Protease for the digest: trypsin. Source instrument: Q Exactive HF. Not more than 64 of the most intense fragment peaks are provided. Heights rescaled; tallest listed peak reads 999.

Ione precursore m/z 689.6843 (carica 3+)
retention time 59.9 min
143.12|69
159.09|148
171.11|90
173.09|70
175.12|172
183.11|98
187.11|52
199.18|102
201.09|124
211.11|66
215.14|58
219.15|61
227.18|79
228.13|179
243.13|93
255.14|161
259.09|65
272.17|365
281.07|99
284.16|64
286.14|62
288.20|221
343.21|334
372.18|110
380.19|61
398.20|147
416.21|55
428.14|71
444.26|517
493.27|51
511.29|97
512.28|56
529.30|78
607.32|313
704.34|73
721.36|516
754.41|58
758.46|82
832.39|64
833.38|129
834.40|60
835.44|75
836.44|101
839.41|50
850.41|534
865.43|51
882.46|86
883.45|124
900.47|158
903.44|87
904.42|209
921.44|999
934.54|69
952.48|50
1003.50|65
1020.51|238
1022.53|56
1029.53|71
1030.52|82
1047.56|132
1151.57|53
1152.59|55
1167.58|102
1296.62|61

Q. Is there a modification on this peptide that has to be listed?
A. Nope.

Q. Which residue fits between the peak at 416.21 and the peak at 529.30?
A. Measured gap 113.09 versus residue mass 113.08: a match to leucine or isoleucine (L/I).

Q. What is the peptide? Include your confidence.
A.
  LNSTILEEFVAENYTAPR | 99%

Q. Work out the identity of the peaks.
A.
y1	175.12
y2	272.17
y3	343.21
y4	444.26
y5	607.32
y6	721.36
y7	850.41
y8	921.44
y9	1020.51
y10	1167.58
y11	1296.62
b2	228.13
b4	416.21
b5	529.30
b8	900.47
y2-NH3	255.14
y6-NH3	704.34
y7-H2O	832.39
y7-NH3	833.38
y8-H2O	903.44
y8-NH3	904.42
b2-NH3	211.11
b4-H2O	398.20
b5-H2O	511.29
b5-NH3	512.28
b8-H2O	882.46
b8-NH3	883.45
b9-H2O	1029.53
internal VA-CO	143.12
internal VA	171.11
internal TA	173.09
internal IL-CO	199.18
internal AE	201.09
internal TI	215.14
internal IL	227.18
internal LE	243.13
internal EE	259.09
internal LEE	372.18

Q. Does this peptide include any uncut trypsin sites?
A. It has none.